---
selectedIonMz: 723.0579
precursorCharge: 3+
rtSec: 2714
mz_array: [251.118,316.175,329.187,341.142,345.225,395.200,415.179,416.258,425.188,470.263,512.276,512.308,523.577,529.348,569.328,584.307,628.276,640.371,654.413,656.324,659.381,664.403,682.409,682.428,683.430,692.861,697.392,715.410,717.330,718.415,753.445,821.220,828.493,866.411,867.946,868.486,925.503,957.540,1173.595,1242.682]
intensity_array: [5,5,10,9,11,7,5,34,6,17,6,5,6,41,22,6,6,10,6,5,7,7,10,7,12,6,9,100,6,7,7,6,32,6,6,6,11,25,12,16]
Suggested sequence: IVAGDIIADGPSTELGELALGR
Posterior probability: 99%
Elemental formula: C94H159N25O33; Calculated mass: 2166.1532 Da; Precursor error: -0.6 ppm; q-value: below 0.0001; Observed mass: 2166.152 Da
Matched peaks:
- 345.225: y3
- 416.258: y4
- 529.348: y5
- 715.410: y7
- 828.493: y8
- 957.540: y9
- 1242.682: y12
- 569.328: b6
- 682.409: b7
- 753.445: b8
- 868.486: b9
- 925.503: b10
- 640.371: y6-H2O
- 697.392: y7-H2O
- 470.263: y9-H2O++
- 664.403: b7-H2O

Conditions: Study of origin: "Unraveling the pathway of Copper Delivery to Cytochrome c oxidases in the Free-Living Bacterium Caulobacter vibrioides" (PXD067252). Sample: Caulobacter vibrioides NA1000. Conditions of this sample: strain: NA1000; material: whole cells. The protein sample was treated with trypsin for digestion. Tandem mass spectra were obtained on timsTOF Pro.